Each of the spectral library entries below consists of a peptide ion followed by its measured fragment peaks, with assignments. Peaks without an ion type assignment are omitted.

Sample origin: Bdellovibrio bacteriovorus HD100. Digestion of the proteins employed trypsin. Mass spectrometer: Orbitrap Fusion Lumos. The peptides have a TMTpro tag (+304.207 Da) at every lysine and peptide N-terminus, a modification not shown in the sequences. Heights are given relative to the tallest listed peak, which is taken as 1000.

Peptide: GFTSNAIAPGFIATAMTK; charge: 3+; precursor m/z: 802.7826
    1066.5834 [1000] [b8]
    882.4617 [838] [b6]
    451.3197 [724] [y1]
    683.4071 [596] [y3]
    995.5464 [594] [b7]
    552.3668 [559] [y2]
    302.1493 [522] [int(PGF)]
    855.4885 [348] [y5]
    926.5253 [330] [y6]
    754.4449 [323] [y4]
    811.4266 [271] [b5]
    415.2331 [170] [int(PGFI)]
    509.3033 [151] [b2]
    486.2687 [148] [int(PGFIA)]
    610.3516 [132] [b3]
    305.2142 [129] [tag ion]
    854.4713 [112] [a6]
    373.1871 [104] [int(APGF)]
    697.3860 [104] [b4]
    226.1181 [89] [int(APG)]
    908.5164 [85] [y6-18]
    679.3743 [78] [b4-18]
    1340.7563 [70] [y10]
    967.5504 [70] [a7]
    670.8818 [62] [y10^2+]
Assignment confidence: high